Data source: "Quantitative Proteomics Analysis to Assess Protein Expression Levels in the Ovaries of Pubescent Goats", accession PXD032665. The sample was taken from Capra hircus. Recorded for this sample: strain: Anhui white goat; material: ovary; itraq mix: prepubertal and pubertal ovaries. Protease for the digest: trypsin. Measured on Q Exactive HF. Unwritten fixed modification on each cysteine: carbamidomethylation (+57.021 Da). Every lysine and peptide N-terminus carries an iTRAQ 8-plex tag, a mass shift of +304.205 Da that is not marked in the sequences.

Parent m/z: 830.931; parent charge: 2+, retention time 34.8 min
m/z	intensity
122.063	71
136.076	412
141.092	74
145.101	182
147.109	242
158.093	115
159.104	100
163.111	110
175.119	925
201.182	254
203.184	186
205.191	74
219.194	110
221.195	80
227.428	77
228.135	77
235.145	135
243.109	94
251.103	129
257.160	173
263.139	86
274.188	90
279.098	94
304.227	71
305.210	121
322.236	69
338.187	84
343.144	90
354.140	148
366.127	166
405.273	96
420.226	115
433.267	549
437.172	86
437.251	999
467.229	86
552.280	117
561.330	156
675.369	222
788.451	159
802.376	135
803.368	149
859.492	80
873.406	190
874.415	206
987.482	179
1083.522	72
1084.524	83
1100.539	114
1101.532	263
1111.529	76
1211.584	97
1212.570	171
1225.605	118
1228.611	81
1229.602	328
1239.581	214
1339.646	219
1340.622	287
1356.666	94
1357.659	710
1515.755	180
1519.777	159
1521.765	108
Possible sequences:
- QQNLASYDYVR: firm, 99%
Modifications: only the fixed ones
Matched intensity: 53%
Backbone bonds with an ion: 9 of 10
Residues the ladder does not order: S6-Y7
Peaks accounted for:
122.063	71	unknown
136.076	412	Y immonium
141.092	74	unknown
145.101	182	unknown
147.109	242	unknown
158.093	115	y1-NH3
159.104	100	unknown
163.111	110	unknown
175.119	925	y1
201.182	254	unknown
203.184	186	unknown
205.191	74	unknown
219.194	110	unknown
221.195	80	unknown
227.428	77	unknown
228.135	77	int NL
235.145	135	int YV-CO
243.109	94	int QN
251.103	129	int SY
257.160	173	y2-NH3
263.139	86	int YV
274.188	90	y2
279.098	94	int YD
304.227	71	unknown
305.210	121	tag ion
322.236	69	unknown
338.187	84	unknown
343.144	90	unknown
354.140	148	unknown
366.127	166	int SYD
405.273	96	a1
420.226	115	y3-NH3
433.267	549	b1
437.172	86	unknown
437.251	999	y3
467.229	86	unknown
552.280	117	y4
561.330	156	b2
675.369	222	b3
788.451	159	b4
802.376	135	y6
803.368	149	unknown
859.492	80	b5
873.406	190	y7
874.415	206	y7 iso1
987.482	179	unknown
1083.522	72	y9-NH3
1084.524	83	y9-NH3 iso1
1100.539	114	y9
1101.532	263	unknown
1111.529	76	unknown
1211.584	97	y10-NH3
1212.570	171	unknown
1225.605	118	unknown
1228.611	81	y10
1229.602	328	unknown
1239.581	214	unknown
1339.646	219	unknown
1340.622	287	unknown
1356.666	94	unknown
1357.659	710	unknown
1515.755	180	unknown
1519.777	159	unknown
1521.765	108	unknown